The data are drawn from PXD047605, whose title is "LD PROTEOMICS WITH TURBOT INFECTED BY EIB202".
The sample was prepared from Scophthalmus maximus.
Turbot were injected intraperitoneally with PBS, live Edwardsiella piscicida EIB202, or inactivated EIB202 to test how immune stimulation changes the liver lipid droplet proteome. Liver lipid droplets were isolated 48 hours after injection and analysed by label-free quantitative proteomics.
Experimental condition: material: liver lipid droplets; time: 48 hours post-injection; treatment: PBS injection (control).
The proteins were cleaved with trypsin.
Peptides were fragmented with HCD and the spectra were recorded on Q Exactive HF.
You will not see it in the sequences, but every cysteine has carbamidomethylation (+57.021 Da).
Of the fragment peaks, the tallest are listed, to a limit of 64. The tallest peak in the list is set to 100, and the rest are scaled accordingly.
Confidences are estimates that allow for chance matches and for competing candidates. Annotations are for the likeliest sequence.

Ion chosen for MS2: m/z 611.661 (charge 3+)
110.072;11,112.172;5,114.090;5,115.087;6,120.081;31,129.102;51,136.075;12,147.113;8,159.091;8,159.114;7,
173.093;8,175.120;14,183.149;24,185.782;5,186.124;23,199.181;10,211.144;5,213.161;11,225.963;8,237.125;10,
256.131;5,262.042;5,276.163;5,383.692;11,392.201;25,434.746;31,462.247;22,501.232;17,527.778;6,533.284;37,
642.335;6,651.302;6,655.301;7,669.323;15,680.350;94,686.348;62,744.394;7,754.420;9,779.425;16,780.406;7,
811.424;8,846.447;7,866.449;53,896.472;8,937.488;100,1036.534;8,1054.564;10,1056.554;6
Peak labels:
| m/z | ion |
|---|---|
| 175.120 | y1 +R |
| 276.163 | y2 +T |
| 462.247 | y3 +W |
| 533.284 | y4 +A |
| 680.350 | y5 +F |
| 779.425 | y6 +V |
| 866.449 | y7 +S |
| 937.488 | y8 +A |
| 186.124 | b2 +GK |
| 686.348 | b7 |
| 392.201 | b8 2+ +P |
| 896.472 | b9 +I |
| 1054.564 | b11 +AS |
| 527.778 | b11 2+ |
| 669.323 | b7-NH3 |
| 383.692 | b8-NH3 2+ |
| 1036.534 | b11-H2O |
| 642.335 | b13-NH3 2+ |
| 183.149 | int PI-CO |
| 211.144 | int PI |
| 501.232 | int PTSTN |
| 120.081 | F immonium |
| 159.091 | W immonium |
Peptide candidates: {"GKPTSTNPIASVFAWTR": "99%"}
Monoisotopic mass: 1831.9581 Da; Matched intensity: 70%; Backbone bonds with an ion: 11 of 16; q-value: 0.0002; Neutral mass: 1831.961 Da; Residues whose order the peaks leave open: G1-K2, P3-N7